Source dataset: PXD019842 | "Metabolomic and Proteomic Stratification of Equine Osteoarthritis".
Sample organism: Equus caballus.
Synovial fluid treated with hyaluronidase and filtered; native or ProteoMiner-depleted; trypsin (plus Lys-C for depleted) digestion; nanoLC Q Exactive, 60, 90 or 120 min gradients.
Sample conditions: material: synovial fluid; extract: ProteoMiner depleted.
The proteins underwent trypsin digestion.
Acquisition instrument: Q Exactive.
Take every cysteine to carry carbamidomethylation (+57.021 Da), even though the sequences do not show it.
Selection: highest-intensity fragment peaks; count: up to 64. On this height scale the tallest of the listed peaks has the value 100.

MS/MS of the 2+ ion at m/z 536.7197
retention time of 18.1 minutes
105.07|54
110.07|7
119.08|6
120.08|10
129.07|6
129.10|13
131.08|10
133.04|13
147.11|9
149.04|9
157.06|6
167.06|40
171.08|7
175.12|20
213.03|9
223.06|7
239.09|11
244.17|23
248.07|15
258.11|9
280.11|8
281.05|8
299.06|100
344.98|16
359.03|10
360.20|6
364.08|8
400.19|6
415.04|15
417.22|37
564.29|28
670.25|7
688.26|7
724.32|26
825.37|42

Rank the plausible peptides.
SCTCFGGQR
Estimated confidence: near certain

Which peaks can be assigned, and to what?
F immonium = 120.08, C(cam) immonium = 133.04, y(1) = 175.12, b(2) = 248.07, y(3) = 360.20, y(4)-NH3 = 400.19, y(4) = 417.22, y(5) = 564.29, y(6) = 724.32, y(7) = 825.37